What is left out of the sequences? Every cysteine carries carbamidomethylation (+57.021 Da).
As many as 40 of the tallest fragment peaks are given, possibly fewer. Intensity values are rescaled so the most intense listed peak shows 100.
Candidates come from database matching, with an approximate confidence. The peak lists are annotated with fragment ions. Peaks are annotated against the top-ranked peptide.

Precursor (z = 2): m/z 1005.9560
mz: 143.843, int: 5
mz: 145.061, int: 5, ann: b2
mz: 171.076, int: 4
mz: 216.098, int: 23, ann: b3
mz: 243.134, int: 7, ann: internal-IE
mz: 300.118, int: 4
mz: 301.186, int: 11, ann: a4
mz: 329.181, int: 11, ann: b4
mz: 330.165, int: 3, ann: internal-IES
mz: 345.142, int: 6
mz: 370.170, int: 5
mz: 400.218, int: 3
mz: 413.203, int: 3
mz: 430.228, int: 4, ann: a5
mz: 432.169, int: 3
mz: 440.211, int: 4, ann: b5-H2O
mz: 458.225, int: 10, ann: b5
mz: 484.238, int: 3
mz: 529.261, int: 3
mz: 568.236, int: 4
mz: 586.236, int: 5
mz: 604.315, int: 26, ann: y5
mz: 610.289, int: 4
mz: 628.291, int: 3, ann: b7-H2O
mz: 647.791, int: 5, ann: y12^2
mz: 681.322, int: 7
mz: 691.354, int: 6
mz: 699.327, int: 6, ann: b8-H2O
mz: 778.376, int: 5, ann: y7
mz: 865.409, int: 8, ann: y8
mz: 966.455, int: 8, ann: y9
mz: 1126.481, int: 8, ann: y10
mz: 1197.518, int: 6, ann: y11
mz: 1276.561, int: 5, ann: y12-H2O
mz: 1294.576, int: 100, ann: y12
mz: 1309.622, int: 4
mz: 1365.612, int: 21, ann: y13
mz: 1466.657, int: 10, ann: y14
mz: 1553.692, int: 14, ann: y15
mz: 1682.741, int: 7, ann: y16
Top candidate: SGAIESTAPACTSSSPCSLK (confident, 99%)
Formula: C80H135N23O33S2
Matched intensity: 82%
Bonds covered: 13 of 19
Source protein: Keratin, type I cytoskeletal 39 (KRT39, Q6A163)
Taxon: Homo sapiens

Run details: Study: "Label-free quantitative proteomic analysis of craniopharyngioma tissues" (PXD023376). The specimen is from Homo sapiens. Recorded for this sample: material: tumor tissue; clinical group: adamantinomatous craniopharyngioma. The peptides come from proteins digested with trypsin. Spectra were acquired by HCD fragmentation; the instrument was Q Exactive Plus.